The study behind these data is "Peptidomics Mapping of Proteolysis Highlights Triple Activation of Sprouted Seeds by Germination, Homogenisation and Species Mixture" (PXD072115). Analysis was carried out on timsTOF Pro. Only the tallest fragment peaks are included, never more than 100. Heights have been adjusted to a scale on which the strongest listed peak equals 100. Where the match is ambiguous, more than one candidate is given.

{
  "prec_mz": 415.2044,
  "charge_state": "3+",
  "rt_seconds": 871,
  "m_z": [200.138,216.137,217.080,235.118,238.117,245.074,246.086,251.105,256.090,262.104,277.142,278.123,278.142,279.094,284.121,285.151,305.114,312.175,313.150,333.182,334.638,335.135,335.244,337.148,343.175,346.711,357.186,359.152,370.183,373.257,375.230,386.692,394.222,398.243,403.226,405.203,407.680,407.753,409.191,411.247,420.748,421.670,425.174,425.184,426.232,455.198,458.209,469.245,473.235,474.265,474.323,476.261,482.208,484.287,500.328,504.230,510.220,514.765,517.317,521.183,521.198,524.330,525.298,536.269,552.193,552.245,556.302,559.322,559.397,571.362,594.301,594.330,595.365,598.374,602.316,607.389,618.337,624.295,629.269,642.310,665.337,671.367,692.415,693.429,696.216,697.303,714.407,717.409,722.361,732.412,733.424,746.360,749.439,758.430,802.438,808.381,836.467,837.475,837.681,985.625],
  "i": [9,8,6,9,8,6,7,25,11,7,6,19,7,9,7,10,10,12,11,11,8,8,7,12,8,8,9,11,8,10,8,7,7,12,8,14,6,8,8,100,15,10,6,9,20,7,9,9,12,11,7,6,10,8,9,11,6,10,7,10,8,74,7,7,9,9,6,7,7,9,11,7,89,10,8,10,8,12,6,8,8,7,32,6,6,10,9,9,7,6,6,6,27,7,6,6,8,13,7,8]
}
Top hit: YDESGPAIVHR, confident
Modifications: none
Theoretical neutral mass: 1242.5993 Da
Precursor error: -6.4 ppm
Explained intensity: 37%
Order not fixed by the main ion series: Y1-D2, H10-R11
Ions assigned: a2 at 251.105, b2 at 279.094, y2 at 312.175, int(SGPA) at 313.150, y6++ at 346.711, y7++ at 375.230, y3-NH3 at 394.222, y3 at 411.247, y9-H2O++ at 474.265, y4 at 524.330, b5 at 552.193, y5 at 595.365, y6 at 692.415, y7-NH3 at 732.412, y7 at 749.439, y8 at 836.467